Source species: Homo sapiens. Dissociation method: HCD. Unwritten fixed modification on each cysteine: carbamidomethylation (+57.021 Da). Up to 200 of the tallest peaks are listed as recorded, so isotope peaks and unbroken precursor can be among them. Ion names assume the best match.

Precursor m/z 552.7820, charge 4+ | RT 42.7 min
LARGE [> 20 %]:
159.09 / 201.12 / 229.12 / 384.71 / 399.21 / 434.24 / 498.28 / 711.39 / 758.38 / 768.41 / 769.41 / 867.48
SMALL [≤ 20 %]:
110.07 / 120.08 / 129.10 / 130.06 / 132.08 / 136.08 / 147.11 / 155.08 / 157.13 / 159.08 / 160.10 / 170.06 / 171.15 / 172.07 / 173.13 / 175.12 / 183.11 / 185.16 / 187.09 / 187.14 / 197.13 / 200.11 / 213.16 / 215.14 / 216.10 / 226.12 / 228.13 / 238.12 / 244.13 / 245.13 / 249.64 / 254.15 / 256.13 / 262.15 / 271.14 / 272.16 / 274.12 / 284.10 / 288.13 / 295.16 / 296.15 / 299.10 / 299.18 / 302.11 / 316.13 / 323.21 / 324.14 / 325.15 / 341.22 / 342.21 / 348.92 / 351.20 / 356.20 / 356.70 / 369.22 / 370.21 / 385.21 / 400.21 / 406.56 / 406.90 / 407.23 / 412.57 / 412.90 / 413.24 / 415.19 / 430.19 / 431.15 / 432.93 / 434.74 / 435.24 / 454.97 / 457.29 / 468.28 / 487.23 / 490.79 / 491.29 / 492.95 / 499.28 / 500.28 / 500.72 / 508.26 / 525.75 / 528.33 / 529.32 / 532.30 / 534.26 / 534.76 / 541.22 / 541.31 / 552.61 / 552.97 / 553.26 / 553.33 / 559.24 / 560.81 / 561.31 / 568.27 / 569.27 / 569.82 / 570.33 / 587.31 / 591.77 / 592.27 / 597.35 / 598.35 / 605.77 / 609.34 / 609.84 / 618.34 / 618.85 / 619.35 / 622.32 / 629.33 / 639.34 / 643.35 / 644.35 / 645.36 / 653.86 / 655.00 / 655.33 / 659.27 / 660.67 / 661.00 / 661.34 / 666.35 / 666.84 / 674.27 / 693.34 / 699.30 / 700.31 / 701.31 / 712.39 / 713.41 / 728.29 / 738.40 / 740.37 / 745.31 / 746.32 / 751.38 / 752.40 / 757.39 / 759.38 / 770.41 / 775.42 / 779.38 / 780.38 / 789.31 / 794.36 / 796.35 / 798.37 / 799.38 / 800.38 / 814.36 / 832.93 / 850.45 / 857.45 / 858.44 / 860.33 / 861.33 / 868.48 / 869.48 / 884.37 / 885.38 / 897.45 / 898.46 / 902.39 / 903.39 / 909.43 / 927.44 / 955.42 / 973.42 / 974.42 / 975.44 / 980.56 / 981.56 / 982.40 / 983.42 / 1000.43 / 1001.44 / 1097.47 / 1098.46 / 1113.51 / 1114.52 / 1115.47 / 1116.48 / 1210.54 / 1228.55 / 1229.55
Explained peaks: 175.12 [y1 +R], 262.15 [y2 +S], 399.21 [y3 +H], 200.11 [y3++], 498.28 [y4 +V], 249.64 [y4++], 597.35 [y5 +V], 299.18 [y5++], 711.39 [y6 +N], 356.20 [y6++], 768.41 [y7 +G], 384.71 [y7++], 867.48 [y8 +V], 434.24 [y8++], 980.56 [y9 +L], 490.79 [y9++], 541.31 [y10++ +T], 569.82 [y11++ +G], 618.34 [y12++ +P], 412.57 [y12+++], 653.86 [y13++ +A], 775.42 [y15++ +KD], 897.45 [y17++ +ED], 660.67 [y18+++ +W], 229.12 [b2 +LD], 415.19 [b3 +W], 659.27 [b5 +ED], 902.39 [b7 +KD], 973.42 [b8 +A], 1228.55 [b11 +PGT], 245.13 [y2-NH3], 751.38 [y7-NH3], 850.45 [y8-NH3], 532.30 [y10-H2O++], 560.81 [y11-H2O++], 561.31 [y11-NH3++], 609.34 [y12-H2O++], 884.37 [b7-H2O], 955.42 [b8-H2O], 1210.54 [b11-H2O], 605.77 [b11-H2O++], 201.12 [a2], 155.08 [int PG], 159.08 [int GT], 172.07 [int GN], 185.16 [int LV-CO], 187.14 [int TL-CO], 197.13 [int TL-H2O], 213.16 [int LV], 215.14 [int TL], 226.12 [int APG], 238.12 [int PGT-H2O], 244.13 [int DK], 254.15 [int GTL-H2O], 256.13 [int PGT], 271.14 [int VGN], 272.16 [int GTL], 274.12 [int DW-CO], 288.13 [int WE-CO], 302.11 [int DW], 316.13 [int WE], 369.22 [int PGTL], 370.21 [int VGNV], 430.19 [int DKDA], 431.15 [int DWE], 468.28 [int PGTLV], 110.07 [immonium H], 159.09 [immonium W], 160.10 [immonium W M+1], 356.70 [y6++ M+1], 385.21 [y7++ M+1], 400.21 [y3 M+1], 412.90 [y12+++ M+1], 413.24 [y12+++ M+2], 434.74 [y8++ M+1], 435.24 [y8++ M+2], 491.29 [y9++ M+1], 499.28 [y4 M+1], 500.28 [y4 M+2], 598.35 [y5 M+1], 609.84 [y12-H2O++ M+1], 618.85 [y12++ M+1], 619.35 [y12++ M+2], 661.00 [y18+++ M+1], 661.34 [y18+++ M+2], 712.39 [y6 M+1], 769.41 [y7 M+1], 770.41 [y7 M+2], 868.48 [y8 M+1], 869.48 [y8 M+2], 885.38 [b7-H2O M+1], 903.39 [b7 M+1], 974.42 [b8 M+1], 975.44 [b8 M+2], 981.56 [y9 M+1], 1229.55 [b11 M+1]
Putative peptide: LDWEDKDAPGTLVGNVVHSR
Confidence: 0.99
Mass error: +0.8 ppm
Bonds covered: 16 of 19
Species: Homo sapiens
Measured neutral mass: 2207.099 Da